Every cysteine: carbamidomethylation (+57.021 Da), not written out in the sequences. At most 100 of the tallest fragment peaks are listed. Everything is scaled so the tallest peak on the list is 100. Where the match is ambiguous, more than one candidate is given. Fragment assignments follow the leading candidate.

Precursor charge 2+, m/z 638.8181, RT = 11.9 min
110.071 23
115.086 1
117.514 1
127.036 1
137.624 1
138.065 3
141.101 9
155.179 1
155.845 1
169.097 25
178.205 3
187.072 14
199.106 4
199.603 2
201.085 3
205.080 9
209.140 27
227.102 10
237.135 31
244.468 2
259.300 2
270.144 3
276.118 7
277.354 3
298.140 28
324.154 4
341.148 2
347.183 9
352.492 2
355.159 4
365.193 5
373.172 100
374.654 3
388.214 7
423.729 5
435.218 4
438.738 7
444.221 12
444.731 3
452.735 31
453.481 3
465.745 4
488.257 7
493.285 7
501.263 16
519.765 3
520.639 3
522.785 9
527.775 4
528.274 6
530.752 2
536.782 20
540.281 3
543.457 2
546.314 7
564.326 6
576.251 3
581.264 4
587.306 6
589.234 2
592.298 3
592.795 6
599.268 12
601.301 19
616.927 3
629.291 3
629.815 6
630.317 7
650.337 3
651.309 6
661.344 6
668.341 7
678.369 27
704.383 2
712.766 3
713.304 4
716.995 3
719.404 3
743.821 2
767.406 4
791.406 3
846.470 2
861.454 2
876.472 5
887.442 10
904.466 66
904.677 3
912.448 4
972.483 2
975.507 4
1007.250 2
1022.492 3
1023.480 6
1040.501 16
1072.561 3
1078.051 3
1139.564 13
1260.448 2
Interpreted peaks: 110.071 imm(H); 141.101 int(PA-CO); 169.097 int(PA); 187.072 y2-H2O; 199.106 int(PE-CO); 201.085 int(AE); 205.080 y2; 209.140 a2; 227.102 int(PE); 237.135 b2; 276.118 y3; 298.140 int(EPA); 324.154 int(PEP); 341.148 int(NPE); 347.183 b3-H2O; 355.159 y4-H2O; 365.193 b3; 373.172 y4; 388.214 b7++; 444.221 b8-NH3++; 452.735 b8++; 493.285 b4; 501.263 b9++; 527.775 b10-H2O++; 528.274 b10-NH3++; 536.782 b10++; 546.314 b5-H2O; 564.326 b5; 581.264 y6-H2O; 592.298 b11-H2O++; 592.795 b11-NH3++; 599.268 y6; 601.301 b11++; 629.815 parent-H2O++; 630.317 parent-H2O++ isotope; 661.344 b6-NH3; 678.369 b6; 713.304 y7; 876.472 a8; 887.442 b8-NH3; 904.466 b8; 912.448 y9; 1022.492 y10-H2O; 1023.480 y10-NH3; 1040.501 y10; 1072.561 b10; 1139.564 y11
ID: HVQKANPEPAEG (prob. 0.99)
Elemental formula: C54H85N17O19; Error: +0.7 ppm; Cleavages seen: 11 of 11; Measured neutral mass: 1275.622 Da; Residues the ladder does not order: none

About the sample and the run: Experimental condition: run type: standard. Fragmented using HCD. The sample consists of synthetic peptides.